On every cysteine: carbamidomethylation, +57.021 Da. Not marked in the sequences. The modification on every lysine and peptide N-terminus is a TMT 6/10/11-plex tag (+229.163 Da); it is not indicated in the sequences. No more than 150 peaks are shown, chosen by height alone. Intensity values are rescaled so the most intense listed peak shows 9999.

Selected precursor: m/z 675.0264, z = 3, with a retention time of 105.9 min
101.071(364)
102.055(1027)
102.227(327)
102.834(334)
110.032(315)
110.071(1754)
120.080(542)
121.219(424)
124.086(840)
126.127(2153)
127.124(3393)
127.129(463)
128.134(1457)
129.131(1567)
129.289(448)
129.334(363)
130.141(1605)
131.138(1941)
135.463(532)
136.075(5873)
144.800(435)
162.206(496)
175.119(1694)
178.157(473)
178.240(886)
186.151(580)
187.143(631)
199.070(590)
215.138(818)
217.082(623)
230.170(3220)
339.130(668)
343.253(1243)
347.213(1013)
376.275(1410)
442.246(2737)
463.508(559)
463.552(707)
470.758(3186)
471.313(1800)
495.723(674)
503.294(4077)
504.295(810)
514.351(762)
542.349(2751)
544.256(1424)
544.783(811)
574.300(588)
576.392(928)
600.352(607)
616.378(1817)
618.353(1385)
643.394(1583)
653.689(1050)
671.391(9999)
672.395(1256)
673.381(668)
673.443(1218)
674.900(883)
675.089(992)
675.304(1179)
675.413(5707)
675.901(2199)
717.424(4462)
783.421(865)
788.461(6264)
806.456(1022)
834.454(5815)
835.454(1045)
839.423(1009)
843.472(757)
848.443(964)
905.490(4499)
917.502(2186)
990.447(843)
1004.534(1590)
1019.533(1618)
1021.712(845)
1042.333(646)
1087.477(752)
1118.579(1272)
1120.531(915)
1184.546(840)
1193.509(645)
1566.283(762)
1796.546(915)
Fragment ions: y1 at 175.119; y4 at 503.294; y5 at 616.378; y6 at 717.424; y7 at 788.461; y8 at 917.502; y9 at 1004.534; y10 at 1118.579; b1 at 343.253; b2 at 471.313; b3 at 542.349; b4 at 671.391; b5 at 834.454; b6 at 905.490; b7 at 1019.533; a3 at 514.351; a4 at 643.394; a5 at 806.456; internal TI-CO at 187.143; internal SE-H2O at 199.070; internal TI at 215.138; internal SE at 217.082; imm. Q at 101.071; imm. E at 102.055; imm. Y at 136.075; cleaved tag at 230.170; reporter ion at 126.127; reporter ion at 127.124; reporter ion at 127.129; reporter ion at 128.134; reporter ion at 129.131; reporter ion at 130.141; reporter ion at 131.138; y4 13C at 504.295; b4 13C at 672.395; b5 13C at 835.454
Interpretation: LQAEYANSEATISQLR
Confidence in the match: 0.99
Next best: none close
Chemical formula: C84[13C]4H144N23[15N]O30
Calculated monoisotopic mass: 2022.0585 Da
Precursor error: -0.5 ppm
Backbone bonds with an ion: 13 of 15
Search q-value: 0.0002
From protein: Early endosome antigen 1 (EEA1, A0ABI7XHW7)
Protein positions: 257-272
Taxon: Felis catus
Order not shown by the fragments: S13-L15

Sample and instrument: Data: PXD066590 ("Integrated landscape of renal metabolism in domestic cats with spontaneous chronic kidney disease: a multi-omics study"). Organism: Felis catus. Protein digestion was performed with trypsin. The measurements were made on Orbitrap Fusion Lumos.